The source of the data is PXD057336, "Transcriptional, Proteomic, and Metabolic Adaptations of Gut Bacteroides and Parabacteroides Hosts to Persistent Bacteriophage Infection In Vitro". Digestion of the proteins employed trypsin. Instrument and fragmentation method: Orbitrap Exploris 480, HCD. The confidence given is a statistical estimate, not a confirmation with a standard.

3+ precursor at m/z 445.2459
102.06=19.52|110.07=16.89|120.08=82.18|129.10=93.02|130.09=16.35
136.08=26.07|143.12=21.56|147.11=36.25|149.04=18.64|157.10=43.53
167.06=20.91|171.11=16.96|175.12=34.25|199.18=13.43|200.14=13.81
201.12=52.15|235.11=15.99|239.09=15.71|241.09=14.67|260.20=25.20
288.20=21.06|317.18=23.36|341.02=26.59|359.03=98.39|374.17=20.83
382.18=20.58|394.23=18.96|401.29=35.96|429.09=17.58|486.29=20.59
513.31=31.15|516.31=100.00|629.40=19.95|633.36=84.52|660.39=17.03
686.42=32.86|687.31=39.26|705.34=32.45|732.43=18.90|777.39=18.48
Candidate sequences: {"ENRFTGLDLLR": "secure, 99%"}
Theoretical neutral mass: 1332.7150 Da; Precursor error: +0.7 ppm; Share of listed intensity explained: 32%; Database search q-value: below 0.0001; Precursor neutral mass: 1332.716 Da; Stretches of unproven order: E1-F4
Peak annotations: 102.06 is a1, 120.08 is imm. F, 175.12 is y1, 288.20 is y2, 382.18 is b3-H2O, 394.23 is y7^2, 401.29 is y3, 516.31 is y4, 629.40 is y5, 686.42 is y6, 705.34 is b6